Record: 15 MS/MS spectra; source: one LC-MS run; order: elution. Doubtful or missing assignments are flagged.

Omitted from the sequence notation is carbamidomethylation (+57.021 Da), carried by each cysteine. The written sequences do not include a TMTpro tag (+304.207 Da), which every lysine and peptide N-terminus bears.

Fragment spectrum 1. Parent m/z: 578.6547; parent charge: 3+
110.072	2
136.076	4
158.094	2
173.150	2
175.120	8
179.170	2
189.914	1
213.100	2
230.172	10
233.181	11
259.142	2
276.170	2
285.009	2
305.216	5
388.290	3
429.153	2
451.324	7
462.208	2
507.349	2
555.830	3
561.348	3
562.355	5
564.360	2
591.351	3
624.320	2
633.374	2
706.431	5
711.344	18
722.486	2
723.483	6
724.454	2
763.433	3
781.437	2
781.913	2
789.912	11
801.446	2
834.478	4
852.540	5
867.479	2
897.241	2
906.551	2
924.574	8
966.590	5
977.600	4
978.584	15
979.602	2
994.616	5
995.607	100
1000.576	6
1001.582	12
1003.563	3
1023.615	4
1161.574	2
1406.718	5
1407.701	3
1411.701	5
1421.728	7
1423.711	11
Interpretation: NKGDSAYNTR (highly likely)
Precursor error: +4.0 ppm | Intensity explained: 15% | Observed mass: 1732.942 Da
Peak annotations: 711.344: y6, 175.120: y1, 305.216: tag ion, 136.076: Imm-Y, 1023.615: b4, 591.351: b6(2+), 555.830: b5(2+), 158.094: y1-NH3, 259.142: y2-NH3, 276.170: y2, 624.320: y5

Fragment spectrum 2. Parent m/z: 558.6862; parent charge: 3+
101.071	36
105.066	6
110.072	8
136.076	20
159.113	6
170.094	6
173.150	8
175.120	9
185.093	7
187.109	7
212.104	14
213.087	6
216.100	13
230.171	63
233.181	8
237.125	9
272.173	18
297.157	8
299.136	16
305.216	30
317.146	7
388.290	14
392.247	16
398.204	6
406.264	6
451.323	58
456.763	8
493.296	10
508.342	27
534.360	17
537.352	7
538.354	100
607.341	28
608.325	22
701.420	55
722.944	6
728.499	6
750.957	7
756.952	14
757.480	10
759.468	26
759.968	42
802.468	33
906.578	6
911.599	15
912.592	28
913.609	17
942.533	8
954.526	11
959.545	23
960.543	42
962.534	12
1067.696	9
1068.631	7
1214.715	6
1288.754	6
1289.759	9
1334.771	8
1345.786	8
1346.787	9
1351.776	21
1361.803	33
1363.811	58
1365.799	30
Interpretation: STNPSKK (highly likely)
Precursor error: +4.4 ppm | Intensity explained: 13% | Observed mass: 1673.037 Da
Peak annotations: 451.323: y1, 305.216: tag ion, 607.341: b3, 534.360: y4(2+), 392.247: b1, 493.296: b2

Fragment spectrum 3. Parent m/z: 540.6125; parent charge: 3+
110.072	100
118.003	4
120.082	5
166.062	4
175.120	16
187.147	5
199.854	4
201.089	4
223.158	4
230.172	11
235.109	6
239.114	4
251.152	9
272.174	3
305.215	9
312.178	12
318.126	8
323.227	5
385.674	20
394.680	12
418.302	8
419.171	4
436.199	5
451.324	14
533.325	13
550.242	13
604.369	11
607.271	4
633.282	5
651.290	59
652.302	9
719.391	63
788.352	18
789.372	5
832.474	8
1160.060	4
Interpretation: LDADIHTNTCR (almost certain)
Precursor error: +6.1 ppm | Intensity explained: 79% | Observed mass: 1618.816 Da
Peak annotations: 110.072: Imm-H, 719.391: b4, 651.290: y5, 385.674: y6-H2O(2+), 788.352: y6, 175.120: y1, 533.325: b2, 550.242: y4, 394.680: y6(2+), 604.369: b3, 251.152: int IH, 305.215: tag ion, 832.474: b5, 418.302: b1, 318.126: y2-NH3, 633.282: y5-H2O, 436.199: y3, 239.114: int HT, 419.171: y3-NH3, 223.158: int IH-CO

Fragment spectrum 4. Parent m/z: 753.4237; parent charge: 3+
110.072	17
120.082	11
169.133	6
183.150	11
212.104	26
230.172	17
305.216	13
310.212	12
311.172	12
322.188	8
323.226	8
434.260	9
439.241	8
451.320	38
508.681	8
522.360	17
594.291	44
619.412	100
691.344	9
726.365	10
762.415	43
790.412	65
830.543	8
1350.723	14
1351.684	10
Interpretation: ECPVPNVQNSPIPAK (almost certain)
Precursor error: +4.7 ppm | Intensity explained: 74% | Observed mass: 2257.249 Da
Peak annotations: 619.412: y3, 790.412: b4, 594.291: b2, 762.415: a4, 451.320: y1, 212.104: int PN, 522.360: y2, 305.216: tag ion, 311.172: int VPN, 310.212: y3(2+), 691.344: b3, 434.260: b1

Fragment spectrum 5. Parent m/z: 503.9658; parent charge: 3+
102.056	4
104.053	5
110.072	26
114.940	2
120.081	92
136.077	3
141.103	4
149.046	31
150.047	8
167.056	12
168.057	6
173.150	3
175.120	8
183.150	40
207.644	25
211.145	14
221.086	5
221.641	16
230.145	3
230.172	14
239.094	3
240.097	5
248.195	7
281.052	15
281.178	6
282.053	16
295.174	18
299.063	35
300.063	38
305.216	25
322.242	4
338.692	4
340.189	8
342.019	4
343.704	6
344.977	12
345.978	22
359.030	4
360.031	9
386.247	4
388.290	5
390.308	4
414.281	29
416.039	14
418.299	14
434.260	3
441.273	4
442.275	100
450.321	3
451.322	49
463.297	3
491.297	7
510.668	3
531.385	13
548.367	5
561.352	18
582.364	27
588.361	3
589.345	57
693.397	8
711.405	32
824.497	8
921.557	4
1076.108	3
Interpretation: HFPIEMK (almost certain)
Precursor error: +5.6 ppm | Intensity explained: 59% | Observed mass: 1508.876 Da
Peak annotations: 442.275: b1, 120.081: Imm-F, 589.345: b2, 451.322: y1, 183.150: int PI-CO, 711.405: y3, 414.281: a1, 582.364: y2, 110.072: Imm-H, 305.216: tag ion, 295.174: b2(2+), 561.352: a2, 221.641: b1(2+), 211.145: int PI, 693.397: y3-H2O, 824.497: y4, 340.189: int PIE, 343.704: b3(2+), 104.053: Imm-M, 102.056: Imm-E

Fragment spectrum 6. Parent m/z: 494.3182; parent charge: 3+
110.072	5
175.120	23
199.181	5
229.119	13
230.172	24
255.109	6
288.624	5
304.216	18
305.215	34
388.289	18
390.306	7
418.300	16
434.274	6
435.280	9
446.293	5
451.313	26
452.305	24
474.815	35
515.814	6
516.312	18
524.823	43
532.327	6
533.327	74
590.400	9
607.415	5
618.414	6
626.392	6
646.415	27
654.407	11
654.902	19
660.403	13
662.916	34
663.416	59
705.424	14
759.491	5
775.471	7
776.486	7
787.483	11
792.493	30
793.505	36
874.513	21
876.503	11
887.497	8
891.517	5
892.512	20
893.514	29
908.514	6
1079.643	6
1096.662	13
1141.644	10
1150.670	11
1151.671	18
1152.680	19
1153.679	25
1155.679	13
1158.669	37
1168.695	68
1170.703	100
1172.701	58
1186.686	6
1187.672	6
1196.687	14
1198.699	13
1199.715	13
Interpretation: IDLLDRK (almost certain)
Precursor error: +3.9 ppm | Intensity explained: 25% | Observed mass: 1479.933 Da
Peak annotations: 533.327: b2, 474.815: y5(2+), 305.215: tag ion, 646.415: b3, 451.313: y1, 874.513: b5, 304.216: y2(2+), 418.300: b1, 705.424: y3-NH3, 590.400: y2-NH3, 390.306: a1, 618.414: a3, 515.814: b6(2+), 532.327: y6(2+), 759.491: b4, 607.415: y2

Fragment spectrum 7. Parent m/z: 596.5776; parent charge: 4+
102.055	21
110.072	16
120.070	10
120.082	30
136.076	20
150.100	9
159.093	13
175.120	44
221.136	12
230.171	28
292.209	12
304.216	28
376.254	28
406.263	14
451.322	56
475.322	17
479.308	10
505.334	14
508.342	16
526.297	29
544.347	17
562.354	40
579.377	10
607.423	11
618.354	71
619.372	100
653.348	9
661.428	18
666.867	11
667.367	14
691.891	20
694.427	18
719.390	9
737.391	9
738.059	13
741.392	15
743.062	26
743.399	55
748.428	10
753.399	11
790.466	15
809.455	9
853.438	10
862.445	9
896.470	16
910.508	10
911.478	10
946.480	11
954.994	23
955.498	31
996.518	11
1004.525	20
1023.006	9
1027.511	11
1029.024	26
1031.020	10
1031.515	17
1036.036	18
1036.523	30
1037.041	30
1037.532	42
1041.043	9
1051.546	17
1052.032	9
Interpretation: AVSVEAAERDWEEKR (almost certain)
Precursor error: +1.0 ppm | Intensity explained: 32% | Observed mass: 2382.281 Da
Peak annotations: 175.120: y1, 562.354: b3, 955.498: y13(2+) isotope, 526.297: y5(2+), 376.254: b1, 304.216: y2(2+), 954.994: y13(2+), 102.055: Imm-E, 1004.525: y14(2+), 661.428: b4, 544.347: b3-H2O, 475.322: b2, 790.466: b5, 667.367: b10(2+) isotope, 159.093: Imm-W, 607.423: y2, 946.480: y13-NH3(2+), 666.867: b10(2+), 911.478: y12(2+), 853.438: y11-NH3(2+), 653.348: y7-NH3(2+)

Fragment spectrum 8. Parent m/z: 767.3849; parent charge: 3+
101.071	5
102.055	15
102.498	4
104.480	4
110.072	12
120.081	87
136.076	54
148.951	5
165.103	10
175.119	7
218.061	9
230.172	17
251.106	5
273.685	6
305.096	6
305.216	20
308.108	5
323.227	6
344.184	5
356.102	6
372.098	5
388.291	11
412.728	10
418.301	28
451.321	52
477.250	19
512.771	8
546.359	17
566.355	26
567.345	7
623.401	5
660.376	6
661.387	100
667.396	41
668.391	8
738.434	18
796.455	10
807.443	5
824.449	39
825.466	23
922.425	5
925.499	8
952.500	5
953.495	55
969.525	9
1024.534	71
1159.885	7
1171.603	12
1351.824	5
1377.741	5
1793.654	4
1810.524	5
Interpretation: LQDYEAFCGSSATDK (almost certain)
Precursor error: +1.8 ppm | Intensity explained: 77% | Observed mass: 2299.133 Da
Peak annotations: 661.387: b3, 120.081: Imm-F, 1024.534: b6, 953.495: b5, 136.076: Imm-Y, 451.321: y1, 667.396: y3, 824.449: b4, 418.301: b1, 566.355: y2, 825.466: y5, 305.216: tag ion, 738.434: y4, 546.359: b2, 102.055: Imm-E, 1171.603: b7, 796.455: a4, 969.525: y7, 218.061: int CG, 925.499: a5, 101.071: Imm-Q, 308.108: int FC, 952.500: y7-NH3

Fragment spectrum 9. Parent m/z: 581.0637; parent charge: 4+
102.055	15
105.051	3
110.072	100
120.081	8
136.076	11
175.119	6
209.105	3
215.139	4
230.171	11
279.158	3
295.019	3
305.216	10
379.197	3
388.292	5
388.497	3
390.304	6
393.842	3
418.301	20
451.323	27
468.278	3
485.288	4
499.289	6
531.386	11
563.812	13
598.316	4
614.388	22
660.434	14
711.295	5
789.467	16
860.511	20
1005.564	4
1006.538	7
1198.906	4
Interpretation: ILEEAHELSEDHYK (almost certain)
Precursor error: +2.6 ppm | Intensity explained: 79% | Observed mass: 2320.226 Da
Peak annotations: 110.072: Imm-H, 451.323: y1, 614.388: y2, 418.301: b1, 860.511: b5, 789.467: b4, 102.055: Imm-E, 660.434: b3, 563.812: b7(2+), 136.076: Imm-Y, 531.386: b2, 305.216: tag ion, 390.304: a1, 499.289: b6(2+), 598.316: y7(2+), 209.105: int AH

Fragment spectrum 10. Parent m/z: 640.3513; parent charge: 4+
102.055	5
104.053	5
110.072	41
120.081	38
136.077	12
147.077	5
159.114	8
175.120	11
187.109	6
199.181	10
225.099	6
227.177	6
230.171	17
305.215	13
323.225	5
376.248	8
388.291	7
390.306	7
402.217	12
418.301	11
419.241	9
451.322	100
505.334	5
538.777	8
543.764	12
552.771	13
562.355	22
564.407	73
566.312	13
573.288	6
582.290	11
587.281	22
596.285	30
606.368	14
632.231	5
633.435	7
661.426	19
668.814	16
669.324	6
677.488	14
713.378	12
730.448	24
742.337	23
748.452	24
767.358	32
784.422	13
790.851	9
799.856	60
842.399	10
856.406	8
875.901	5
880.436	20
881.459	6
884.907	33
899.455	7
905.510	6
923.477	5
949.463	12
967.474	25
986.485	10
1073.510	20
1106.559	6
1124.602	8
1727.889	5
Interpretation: DMTDISHSYEDLGLLLK (almost certain)
Precursor error: +6.5 ppm | Intensity explained: 59% | Observed mass: 2557.376 Da
Peak annotations: 451.322: y1, 564.407: y2, 799.856: b11(2+), 110.072: Imm-H, 884.907: b13(2+), 767.358: b4, 596.285: b8(2+), 967.474: b6, 742.337: b10(2+), 587.281: b8-H2O(2+), 880.436: b5, 668.814: b9-H2O(2+), 677.488: y3, 552.771: b7(2+), 305.215: tag ion, 949.463: b6-H2O, 136.077: Imm-Y, 543.764: b7-H2O(2+), 199.181: int LL-CO, 790.851: b11-H2O(2+), 856.406: b12(2+), 227.177: int LL, 225.099: int SH, 102.055: Imm-E, 104.053: Imm-M, 875.901: b13-H2O(2+)

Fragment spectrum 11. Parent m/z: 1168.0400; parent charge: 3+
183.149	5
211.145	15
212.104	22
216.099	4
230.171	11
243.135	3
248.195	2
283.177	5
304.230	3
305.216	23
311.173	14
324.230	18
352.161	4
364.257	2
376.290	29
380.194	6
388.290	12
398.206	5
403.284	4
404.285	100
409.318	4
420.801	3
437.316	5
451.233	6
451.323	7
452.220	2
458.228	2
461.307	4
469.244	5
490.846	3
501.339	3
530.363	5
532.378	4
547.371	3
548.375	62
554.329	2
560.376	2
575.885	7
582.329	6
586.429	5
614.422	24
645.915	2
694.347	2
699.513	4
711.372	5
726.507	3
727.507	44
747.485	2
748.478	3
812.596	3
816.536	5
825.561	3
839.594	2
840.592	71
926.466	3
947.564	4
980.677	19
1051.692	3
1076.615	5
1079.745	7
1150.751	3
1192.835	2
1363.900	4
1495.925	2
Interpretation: VPLLLPNVSALESQIEMGNIVKPK (almost certain)
Precursor error: +4.4 ppm | Intensity explained: 81% | Observed mass: 3501.098 Da
Peak annotations: 404.285: b1, 840.592: b5, 548.375: y2, 727.507: b4, 376.290: a1, 614.422: b3, 305.216: tag ion, 212.104: int PN, 980.677: y3, 324.230: int PLL, 211.145: int PL, 311.173: int PNV, 1079.745: y4, 451.323: y1, 582.329: int PNVSAL, 398.206: int PNVS, 183.149: int PL-CO, 469.244: int PNVSA, 530.363: y2-H2O, 437.316: int PLLL, 586.429: a3, 699.513: a4, 216.099: int SQ, 1363.900: y7, 532.378: int VK, 812.596: a5, 243.135: int LE, 490.846: y3(2+), 501.339: b2, 1051.692: b7, 1150.751: b8, 1192.835: y5, 458.228: int LESQ

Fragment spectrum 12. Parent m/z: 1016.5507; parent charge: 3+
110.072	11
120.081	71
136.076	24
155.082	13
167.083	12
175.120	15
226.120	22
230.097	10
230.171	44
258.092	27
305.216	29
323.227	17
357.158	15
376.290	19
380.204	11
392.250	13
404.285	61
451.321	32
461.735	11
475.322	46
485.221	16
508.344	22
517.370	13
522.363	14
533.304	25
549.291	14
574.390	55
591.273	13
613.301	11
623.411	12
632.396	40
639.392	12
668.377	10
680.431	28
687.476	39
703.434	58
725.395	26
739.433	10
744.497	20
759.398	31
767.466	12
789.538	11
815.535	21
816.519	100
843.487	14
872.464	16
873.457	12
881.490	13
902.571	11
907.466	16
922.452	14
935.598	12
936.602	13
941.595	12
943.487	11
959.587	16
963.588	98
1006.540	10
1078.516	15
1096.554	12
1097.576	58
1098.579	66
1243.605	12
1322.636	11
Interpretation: GSEKPLEQTFANMVSSLGSGMIR (about even)
Observed mass: 3046.630 Da
Peak annotations: 120.081: Imm-F, 305.216: tag ion, 907.466: y9, 175.120: y1, 1006.540: y10, 739.433: b8(2+)

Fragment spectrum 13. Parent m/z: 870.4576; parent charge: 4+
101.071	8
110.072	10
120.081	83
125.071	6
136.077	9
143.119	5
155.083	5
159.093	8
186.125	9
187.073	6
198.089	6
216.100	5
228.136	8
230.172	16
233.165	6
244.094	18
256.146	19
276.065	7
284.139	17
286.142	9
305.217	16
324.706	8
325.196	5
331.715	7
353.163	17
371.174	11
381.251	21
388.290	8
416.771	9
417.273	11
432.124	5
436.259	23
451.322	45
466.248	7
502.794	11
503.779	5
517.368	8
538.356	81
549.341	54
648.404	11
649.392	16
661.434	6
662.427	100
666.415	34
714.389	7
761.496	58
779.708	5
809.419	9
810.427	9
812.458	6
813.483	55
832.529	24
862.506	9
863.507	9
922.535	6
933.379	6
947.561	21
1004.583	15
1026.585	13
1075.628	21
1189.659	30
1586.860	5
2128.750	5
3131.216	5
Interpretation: MLIVADGANPWSISSCDAFLNVFQSK (almost certain)
Precursor error: +2.6 ppm | Intensity explained: 76% | Observed mass: 3477.801 Da
Peak annotations: 662.427: b3, 120.081: Imm-F, 538.356: y2, 761.496: b4, 813.483: y4, 549.341: b2, 451.322: y1, 666.415: y3, 1189.659: b9, 832.529: b5, 436.259: b1, 1075.628: b8, 947.561: b6, 256.146: int PW-CO, 244.094: int ADG, 353.163: int PWS-H2O, 284.139: int PW, 649.392: y3-NH3, 305.217: tag ion, 1004.583: b7, 648.404: y3-H2O, 371.174: int PWS, 286.142: int VAD, 159.093: Imm-W, 101.071: Imm-Q, 228.136: int LN, 324.706: y3-H2O(2+), 276.065: int CD, 198.089: int QS-H2O, 187.073: int AD, 216.100: int QS, 325.196: y3-NH3(2+)

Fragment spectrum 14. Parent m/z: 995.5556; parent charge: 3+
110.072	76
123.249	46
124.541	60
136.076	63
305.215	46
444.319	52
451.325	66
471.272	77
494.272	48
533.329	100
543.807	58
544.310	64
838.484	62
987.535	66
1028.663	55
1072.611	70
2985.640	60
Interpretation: DLPIEDVLAAASYLHMYDIVK (about even)
Observed mass: 2983.645 Da
Peak annotations: 533.329: b2, 110.072: Imm-H, 1072.611: y6, 451.325: y1, 987.535: b6, 136.076: Imm-Y, 305.215: tag ion

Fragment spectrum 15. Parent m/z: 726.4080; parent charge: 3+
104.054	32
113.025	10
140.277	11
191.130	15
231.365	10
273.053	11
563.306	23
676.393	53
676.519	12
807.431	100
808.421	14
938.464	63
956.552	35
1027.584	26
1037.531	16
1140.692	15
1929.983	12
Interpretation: EELMMVLAGLEQLQIR (highly likely)
Precursor error: +4.7 ppm | Intensity explained: 79% | Observed mass: 2176.202 Da
Peak annotations: 807.431: b4, 938.464: b5, 676.393: b3, 956.552: y8, 104.054: Imm-M, 1027.584: y9, 563.306: b2, 1037.531: b6, 1140.692: y10

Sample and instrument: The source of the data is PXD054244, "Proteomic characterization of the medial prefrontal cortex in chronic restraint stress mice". The sample analysed here came from Mus musculus. Medial prefrontal cortex lysed in SDS buffer with protease inhibitors, reduced with DTT, alkylated with iodoacetamide, acetone precipitated, digested, TMT labelled; LC-MS/MS on Orbitrap Fusion Lumos. The sample: material: medial prefrontal cortex. Enzyme: trypsin. Measured on Orbitrap Fusion Lumos.